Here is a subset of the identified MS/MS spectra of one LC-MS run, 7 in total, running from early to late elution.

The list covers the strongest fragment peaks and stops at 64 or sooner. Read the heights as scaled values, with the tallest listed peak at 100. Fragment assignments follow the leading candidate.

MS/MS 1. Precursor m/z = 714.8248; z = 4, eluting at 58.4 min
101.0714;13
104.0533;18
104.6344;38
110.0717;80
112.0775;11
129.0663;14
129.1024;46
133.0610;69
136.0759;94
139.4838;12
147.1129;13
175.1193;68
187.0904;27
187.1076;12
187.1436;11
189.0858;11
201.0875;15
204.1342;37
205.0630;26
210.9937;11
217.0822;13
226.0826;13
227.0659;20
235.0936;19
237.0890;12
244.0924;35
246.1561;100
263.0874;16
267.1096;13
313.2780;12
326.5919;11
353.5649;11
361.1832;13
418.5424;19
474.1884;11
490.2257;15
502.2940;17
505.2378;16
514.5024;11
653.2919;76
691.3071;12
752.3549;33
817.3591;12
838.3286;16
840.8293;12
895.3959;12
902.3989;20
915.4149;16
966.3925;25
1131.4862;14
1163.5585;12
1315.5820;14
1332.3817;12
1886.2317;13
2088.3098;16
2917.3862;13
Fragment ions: 175.12 (y1), 246.16 (y2), 361.18 (y3), 490.23 (y4), 653.29 (y5), 752.35 (y6), 915.41 (y7), 1131.49 (y9), 1315.58 (y11), 1163.56 (y20++), 244.09 (b2), 895.40 (b9), 226.08 (b2-H2O), 227.07 (b2-NH3), 129.07 (int(GA)), 189.09 (int(SE-CO)), 201.09 (int(AE)), 217.08 (int(SE)), 267.11 (int(EH)), 101.07 (Q immonium), 104.05 (M immonium), 110.07 (H immonium), 136.08 (Y immonium)
Sequence: DQSAEHGAVHKPM[Oxidation]HPSSEYVYEDAR
P(correct): 98%
Molecular formula: C121H178N36O43S
Calculated monoisotopic mass: 2855.2569 Da
Intensity explained: 53%
Observed mass: 2855.270 Da

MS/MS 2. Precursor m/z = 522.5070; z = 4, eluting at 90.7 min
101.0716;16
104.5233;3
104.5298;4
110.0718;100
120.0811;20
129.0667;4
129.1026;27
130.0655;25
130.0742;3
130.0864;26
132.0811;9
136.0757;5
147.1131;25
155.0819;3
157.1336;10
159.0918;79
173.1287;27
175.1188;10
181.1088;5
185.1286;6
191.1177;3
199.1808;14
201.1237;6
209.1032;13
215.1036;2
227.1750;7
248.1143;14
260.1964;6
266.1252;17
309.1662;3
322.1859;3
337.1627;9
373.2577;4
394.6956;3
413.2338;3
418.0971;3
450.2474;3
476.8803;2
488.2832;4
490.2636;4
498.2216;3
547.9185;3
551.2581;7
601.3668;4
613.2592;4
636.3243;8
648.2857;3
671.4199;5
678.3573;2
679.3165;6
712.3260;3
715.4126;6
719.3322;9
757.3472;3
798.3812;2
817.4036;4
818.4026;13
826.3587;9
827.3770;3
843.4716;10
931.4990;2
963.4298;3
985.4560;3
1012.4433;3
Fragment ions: 147.11 (y1), 260.20 (y2), 636.32 (y10++), 129.07 (b2), 266.13 (b3), 337.16 (b4), 450.25 (b5), 679.32 (b7), 476.88 (b13+++), 547.92 (b15+++), 129.10 (y1-H2O), 130.09 (y1-NH3), 248.11 (b3-H2O), 101.07 (a2), 309.17 (a4), 157.13 (int(AL-CO)), 181.11 (int(AH-CO)), 185.13 (int(AL)), 209.10 (int(AH)), 215.10 (int(DV)), 322.19 (int(HAL)), 613.26 (int(PERDD)), 712.33 (int(PERDDV)), 110.07 (H immonium), 159.09 (W immonium)
Sequence: GAHALNDHPERDDVNWLK
P(correct): 99%
Molecular formula: C90H135N29O29
Calculated monoisotopic mass: 2085.9980 Da
Intensity explained: 61%
Observed mass: 2085.999 Da

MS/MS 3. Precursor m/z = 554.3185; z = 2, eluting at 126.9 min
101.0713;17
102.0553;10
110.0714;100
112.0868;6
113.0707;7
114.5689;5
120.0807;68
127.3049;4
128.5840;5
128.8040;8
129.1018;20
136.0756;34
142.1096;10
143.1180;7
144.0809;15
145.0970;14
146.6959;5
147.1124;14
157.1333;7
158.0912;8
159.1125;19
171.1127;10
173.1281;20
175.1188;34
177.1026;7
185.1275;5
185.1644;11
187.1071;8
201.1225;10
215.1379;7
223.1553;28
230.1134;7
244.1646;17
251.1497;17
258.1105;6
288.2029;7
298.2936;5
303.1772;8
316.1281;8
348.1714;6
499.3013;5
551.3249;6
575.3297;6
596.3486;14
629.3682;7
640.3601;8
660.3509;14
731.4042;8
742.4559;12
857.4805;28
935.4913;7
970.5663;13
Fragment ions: 175.12 (y1), 288.20 (y2), 629.37 (y7), 742.46 (y8), 857.48 (y9), 970.57 (y10), 251.15 (b2), 158.09 (y1-NH3), 223.16 (a2), 110.07 (H immonium), 112.09 (R-NH3 immonium)
Sequence: HLDLGGGLGIR
P(correct): 99%
Molecular formula: C48H82N16O14
Calculated monoisotopic mass: 1106.6196 Da
Intensity explained: 36%
Observed mass: 1106.622 Da

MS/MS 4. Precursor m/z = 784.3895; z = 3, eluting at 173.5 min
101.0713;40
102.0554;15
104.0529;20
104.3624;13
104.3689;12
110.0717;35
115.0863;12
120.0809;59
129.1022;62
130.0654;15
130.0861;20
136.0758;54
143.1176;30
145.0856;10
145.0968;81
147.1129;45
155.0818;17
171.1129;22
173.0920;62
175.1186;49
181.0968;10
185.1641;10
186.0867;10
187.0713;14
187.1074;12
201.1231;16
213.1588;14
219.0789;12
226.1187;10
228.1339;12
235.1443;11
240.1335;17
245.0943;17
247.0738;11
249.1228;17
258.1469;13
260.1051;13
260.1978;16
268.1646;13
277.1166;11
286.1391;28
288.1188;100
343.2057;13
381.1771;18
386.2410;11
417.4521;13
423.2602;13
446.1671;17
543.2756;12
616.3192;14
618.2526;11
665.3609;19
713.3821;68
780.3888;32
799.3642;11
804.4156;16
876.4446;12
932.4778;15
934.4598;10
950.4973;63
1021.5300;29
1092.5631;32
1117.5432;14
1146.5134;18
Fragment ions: 147.11 (y1), 260.20 (y2), 423.26 (y3), 665.36 (y5), 780.39 (y6), 950.50 (y8), 1021.53 (y9), 1092.56 (y10), 173.09 (b2), 288.12 (b3), 618.25 (b6), 1146.51 (b11), 129.10 (y1-H2O), 130.09 (y1-NH3), 876.44 (y7-NH3), 932.48 (y8-H2O), 155.08 (b2-H2O), 145.10 (a2), 143.12 (int(AV-CO)), 171.11 (int(AV)), 187.07 (int(AD)), 219.08 (int(DM-CO)), 240.13 (int(EK-H2O)), 247.07 (int(DM)), 258.15 (int(EK)), 260.11 (int(MQ)), 286.14 (int(DGI)), 446.17 (int(ADMQ)), 101.07 (Q immonium), 102.06 (E immonium), 104.05 (M immonium), 136.08 (Y immonium)
Sequence: TADMQAVEKDGIAAGLDNQYLK
P(correct): 99%
Molecular formula: C100H163N27O36S
Calculated monoisotopic mass: 2350.1475 Da
Intensity explained: 63%
Observed mass: 2350.147 Da

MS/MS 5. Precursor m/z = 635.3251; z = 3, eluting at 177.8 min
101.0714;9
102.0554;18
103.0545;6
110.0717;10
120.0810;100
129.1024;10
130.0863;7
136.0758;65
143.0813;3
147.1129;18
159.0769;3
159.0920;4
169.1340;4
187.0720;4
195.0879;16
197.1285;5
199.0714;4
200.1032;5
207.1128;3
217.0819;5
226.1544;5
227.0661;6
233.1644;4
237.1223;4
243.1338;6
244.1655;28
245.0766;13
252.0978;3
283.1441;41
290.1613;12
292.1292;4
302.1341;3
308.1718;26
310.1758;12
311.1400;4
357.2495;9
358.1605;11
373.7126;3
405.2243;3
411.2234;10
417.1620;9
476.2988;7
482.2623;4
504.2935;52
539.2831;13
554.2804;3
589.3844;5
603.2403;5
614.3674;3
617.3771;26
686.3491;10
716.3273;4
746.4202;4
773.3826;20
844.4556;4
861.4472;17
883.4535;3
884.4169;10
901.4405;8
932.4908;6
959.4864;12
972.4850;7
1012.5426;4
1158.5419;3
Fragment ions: 147.11 (y1), 310.18 (y2), 411.22 (y3), 482.26 (y4), 539.28 (y5), 686.35 (y6), 773.38 (y7), 901.44 (y8), 972.49 (y9), 1158.54 (y11), 195.09 (b2), 308.17 (b3), 405.22 (b4), 504.29 (b5), 617.38 (b6), 746.42 (b7), 373.71 (b7++), 861.45 (b8), 932.49 (b9), 129.10 (y1-H2O), 130.09 (y1-NH3), 884.42 (y8-NH3), 290.16 (b3-H2O), 476.30 (a5), 589.38 (a6), 143.08 (int(AA)), 159.08 (int(DA-CO)), 169.13 (int(PV-CO)), 187.07 (int(DA)), 197.13 (int(PV)), 200.10 (int(AQ)), 217.08 (int(ED-CO)), 227.07 (int(ED-H2O)), 243.13 (int(IE)), 245.08 (int(ED)), 292.13 (int(SFG)), 358.16 (int(IED)), 554.28 (int(PVIED)), 101.07 (Q immonium), 102.06 (E immonium), 110.07 (H immonium), 120.08 (F immonium), 136.08 (Y immonium)
Sequence: HGLPVIEDAAQSFGATYK
P(correct): 99%
Molecular formula: C86H130N22O27
Calculated monoisotopic mass: 1902.9476 Da
Intensity explained: 78%
Observed mass: 1902.953 Da

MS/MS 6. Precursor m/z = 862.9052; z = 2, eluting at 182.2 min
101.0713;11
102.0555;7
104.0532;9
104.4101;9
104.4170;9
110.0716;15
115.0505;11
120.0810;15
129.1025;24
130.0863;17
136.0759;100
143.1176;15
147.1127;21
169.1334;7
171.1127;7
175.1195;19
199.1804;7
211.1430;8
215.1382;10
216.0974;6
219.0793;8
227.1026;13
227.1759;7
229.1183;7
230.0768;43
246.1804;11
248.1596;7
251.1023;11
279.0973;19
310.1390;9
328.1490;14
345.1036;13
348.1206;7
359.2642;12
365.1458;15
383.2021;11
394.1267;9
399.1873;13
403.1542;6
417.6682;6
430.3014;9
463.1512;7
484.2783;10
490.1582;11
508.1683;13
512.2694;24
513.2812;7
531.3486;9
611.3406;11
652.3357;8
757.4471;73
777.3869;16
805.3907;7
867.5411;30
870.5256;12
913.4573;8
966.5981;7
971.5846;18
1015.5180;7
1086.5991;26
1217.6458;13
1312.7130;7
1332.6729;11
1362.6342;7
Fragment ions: 147.11 (y1), 246.18 (y2), 359.26 (y3), 430.30 (y4), 531.35 (y5), 757.45 (y7), 870.53 (y8), 971.58 (y9), 1086.60 (y10), 1217.65 (y11), 1332.67 (y12), 115.05 (b2), 230.08 (b3), 508.17 (b5), 129.10 (y1-H2O), 130.09 (y1-NH3), 490.16 (b5-H2O), 211.14 (int(LP)), 215.14 (int(TL)), 227.10 (int(PE)), 251.10 (int(DY-CO)), 279.10 (int(DY)), 310.14 (int(PET-H2O)), 328.15 (int(PET)), 348.12 (int(MDT)), 394.13 (int(DYD)), 399.19 (int(PETA)), 463.15 (int(DMDT)), 512.27 (int(PETAL)), 611.34 (int(PETALV)), 102.06 (E immonium), 104.05 (M immonium), 136.08 (Y immonium)
Sequence: GGDYDMDTLPETALVK
P(correct): 99%
Molecular formula: C74H117N17O28S
Calculated monoisotopic mass: 1723.7975 Da
Intensity explained: 66%
Observed mass: 1723.796 Da

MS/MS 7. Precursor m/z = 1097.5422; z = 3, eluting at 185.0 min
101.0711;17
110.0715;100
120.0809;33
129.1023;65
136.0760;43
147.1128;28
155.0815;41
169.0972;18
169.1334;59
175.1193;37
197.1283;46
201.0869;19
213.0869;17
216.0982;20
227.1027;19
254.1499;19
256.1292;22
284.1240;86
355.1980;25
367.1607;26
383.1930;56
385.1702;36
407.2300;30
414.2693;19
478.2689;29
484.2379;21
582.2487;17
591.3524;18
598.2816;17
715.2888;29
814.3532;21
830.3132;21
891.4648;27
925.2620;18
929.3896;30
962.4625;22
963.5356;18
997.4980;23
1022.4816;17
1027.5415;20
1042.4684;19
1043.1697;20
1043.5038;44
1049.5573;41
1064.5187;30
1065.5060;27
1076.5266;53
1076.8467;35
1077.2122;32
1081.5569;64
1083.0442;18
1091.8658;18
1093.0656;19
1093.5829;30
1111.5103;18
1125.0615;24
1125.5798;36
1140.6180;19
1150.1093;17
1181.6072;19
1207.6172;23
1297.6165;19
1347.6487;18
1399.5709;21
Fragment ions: 147.11 (y1), 407.23 (y3), 478.27 (y4), 591.35 (y5), 1027.54 (y9), 1140.62 (y10), 891.46 (y16++), 997.50 (y18++), 1081.56 (y20++), 1125.06 (y21++), 1181.61 (y22++), 1064.52 (y30+++), 197.13 (b2), 254.15 (b3), 383.19 (b4), 484.24 (b5), 598.28 (b6), 814.35 (b8), 929.39 (b9), 1042.47 (b10), 129.10 (y1-H2O), 414.27 (y4-CH4SO), 1049.56 (y20-CH4SO++), 169.13 (a2), 355.20 (a4), 1091.87 (precursor-NH3+++), 256.13 (int(SPA)), 284.12 (int(PGE)), 385.17 (int(PGET)), 110.07 (H immonium)
Sequence: VPGETNTDDLSPAPDATTRPDIPMHALAM[Oxidation]LK
P(correct): 99%
Molecular formula: C140H228N38O49S2
Calculated monoisotopic mass: 3289.5959 Da
Intensity explained: 54%
Observed mass: 3289.605 Da

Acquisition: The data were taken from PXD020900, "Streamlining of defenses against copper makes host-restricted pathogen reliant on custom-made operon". The sample was prepared from Bordetella bronchiseptica. The sample: material: cells; medium: Stainer-Scholte medium. The protein sample was treated with trypsin for digestion. The mass spectrometer was Q Exactive.